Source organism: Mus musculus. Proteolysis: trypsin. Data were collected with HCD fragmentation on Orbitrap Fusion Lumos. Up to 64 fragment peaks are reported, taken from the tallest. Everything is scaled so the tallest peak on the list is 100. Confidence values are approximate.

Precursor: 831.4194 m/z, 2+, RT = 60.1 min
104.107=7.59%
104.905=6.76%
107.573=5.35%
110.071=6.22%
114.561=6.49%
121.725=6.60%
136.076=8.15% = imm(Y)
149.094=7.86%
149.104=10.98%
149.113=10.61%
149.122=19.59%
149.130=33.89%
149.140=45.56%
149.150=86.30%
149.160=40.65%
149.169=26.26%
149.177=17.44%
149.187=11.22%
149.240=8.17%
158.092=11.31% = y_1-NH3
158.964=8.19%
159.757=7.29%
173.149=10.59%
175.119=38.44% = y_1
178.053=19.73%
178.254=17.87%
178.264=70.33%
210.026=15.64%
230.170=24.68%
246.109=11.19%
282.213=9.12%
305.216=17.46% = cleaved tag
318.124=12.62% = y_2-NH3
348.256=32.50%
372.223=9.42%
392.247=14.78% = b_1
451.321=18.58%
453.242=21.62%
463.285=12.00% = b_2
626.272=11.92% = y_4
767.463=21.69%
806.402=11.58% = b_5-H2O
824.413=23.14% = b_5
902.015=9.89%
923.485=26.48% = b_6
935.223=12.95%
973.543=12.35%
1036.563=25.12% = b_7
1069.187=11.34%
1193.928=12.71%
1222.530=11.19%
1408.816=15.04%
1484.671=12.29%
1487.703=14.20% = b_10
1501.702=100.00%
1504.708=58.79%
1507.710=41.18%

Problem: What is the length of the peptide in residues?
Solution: The peptide has 11 residues.

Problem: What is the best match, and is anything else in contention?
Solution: (tmtpro)-SAMETVLQYC(cam)R
Conf.: 0.99
Close rivals: n/a

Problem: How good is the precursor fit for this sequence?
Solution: The calculated value is m/z 831.4192, and the resulting error is +0.3 ppm.